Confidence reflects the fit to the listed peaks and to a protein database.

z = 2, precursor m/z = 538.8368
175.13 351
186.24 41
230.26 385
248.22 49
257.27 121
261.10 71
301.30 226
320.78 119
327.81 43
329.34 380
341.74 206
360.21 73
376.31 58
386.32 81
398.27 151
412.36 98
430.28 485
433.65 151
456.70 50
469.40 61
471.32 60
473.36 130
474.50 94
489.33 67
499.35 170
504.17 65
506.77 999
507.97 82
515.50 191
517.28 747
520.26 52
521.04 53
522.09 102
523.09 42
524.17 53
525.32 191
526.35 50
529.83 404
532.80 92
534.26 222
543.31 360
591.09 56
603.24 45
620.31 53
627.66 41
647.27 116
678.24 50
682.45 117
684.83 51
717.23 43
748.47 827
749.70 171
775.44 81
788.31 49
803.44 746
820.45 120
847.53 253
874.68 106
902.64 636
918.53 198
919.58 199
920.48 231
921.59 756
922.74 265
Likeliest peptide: [TMT6plex]-VTIPYVR
Match confidence: secure, 98%
Could also be: none in contention
Formula: C48[13C]4H86N11[15N]O12 | Monoisotopic mass: 1075.6593 Da | Mass error: -0.2 ppm | Matched intensity: 48% | Backbone bonds with an ion: 5 of 6 | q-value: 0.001 | Precursor neutral mass: 1075.659 Da | Order not fixed by the main ion series: P4-Y5
Annotation:
- 175.13: y1
- 301.30: a1
- 329.34: b1
- 412.36: b2-H2O
- 430.28: b2
- 515.50: a3
- 517.28: y4-NH3
- 525.32: b3-H2O
- 529.83: prec-H2O^2
- 534.26: y4
- 543.31: b3
- 647.27: y5
- 748.47: y6
- 775.44: a5
- 803.44: b5
- 902.64: b6

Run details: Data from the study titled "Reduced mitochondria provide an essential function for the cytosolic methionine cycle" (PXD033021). The sample originates from Paratrimastix pyriformis. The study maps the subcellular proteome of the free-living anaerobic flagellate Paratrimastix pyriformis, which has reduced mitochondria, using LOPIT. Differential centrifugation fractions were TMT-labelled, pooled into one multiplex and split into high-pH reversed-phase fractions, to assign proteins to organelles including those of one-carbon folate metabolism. Sample conditions: material: cells; tmt channels: differential centrifugation subcellular fractions (LOPIT). Proteins were subjected to digestion with trypsin. Instrument = Orbitrap Fusion; fragmentation = CID. Fragment masses are of low resolution, good to about 0.5 m/z.